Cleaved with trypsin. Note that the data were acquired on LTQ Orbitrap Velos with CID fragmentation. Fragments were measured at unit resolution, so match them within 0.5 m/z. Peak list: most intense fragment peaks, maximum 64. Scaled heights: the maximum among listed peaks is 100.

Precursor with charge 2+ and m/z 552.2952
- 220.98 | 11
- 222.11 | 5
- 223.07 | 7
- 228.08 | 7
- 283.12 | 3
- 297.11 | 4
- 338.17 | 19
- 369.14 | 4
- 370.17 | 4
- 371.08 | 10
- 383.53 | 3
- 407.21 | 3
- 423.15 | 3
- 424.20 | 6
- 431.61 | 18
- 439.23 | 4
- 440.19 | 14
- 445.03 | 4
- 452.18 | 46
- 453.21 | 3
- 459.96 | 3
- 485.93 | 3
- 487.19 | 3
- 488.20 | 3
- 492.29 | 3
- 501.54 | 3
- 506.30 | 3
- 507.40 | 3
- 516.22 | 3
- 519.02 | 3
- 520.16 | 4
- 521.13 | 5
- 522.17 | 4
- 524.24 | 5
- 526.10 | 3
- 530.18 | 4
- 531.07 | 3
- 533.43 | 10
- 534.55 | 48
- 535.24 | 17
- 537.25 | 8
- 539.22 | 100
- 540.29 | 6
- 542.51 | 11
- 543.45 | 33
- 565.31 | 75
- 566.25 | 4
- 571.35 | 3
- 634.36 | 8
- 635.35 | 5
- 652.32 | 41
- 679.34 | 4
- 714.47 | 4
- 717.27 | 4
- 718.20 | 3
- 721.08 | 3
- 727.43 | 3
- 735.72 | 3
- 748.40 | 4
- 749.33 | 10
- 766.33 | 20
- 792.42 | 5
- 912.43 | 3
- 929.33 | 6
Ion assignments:
* 338.17 = y2 or b3
* 424.20 = a4
* 440.19 = y7^2
* 452.18 = y3 or b4
* 521.13 = y4-H2O
* 537.25 = a5
* 539.22 = y4
* 540.29 = y4 M+1
* 543.45 = parent-H2O^2
* 565.31 = b5
* 566.25 = b5 M+1
* 652.32 = y5
* 749.33 = b7-NH3 or y6-NH3
* 766.33 = y6 or b7
* 912.43 = b8-NH3
Candidates, best first:
1. [Gln->pyro-Glu]-QLLNLSNYR | secure, 99%
Mods: cyclisation to pyroglutamate on the N-terminus
Chemical formula: C49H78N14O15
Share of listed intensity explained: 58%
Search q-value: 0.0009
Observed mass: 1102.576 Da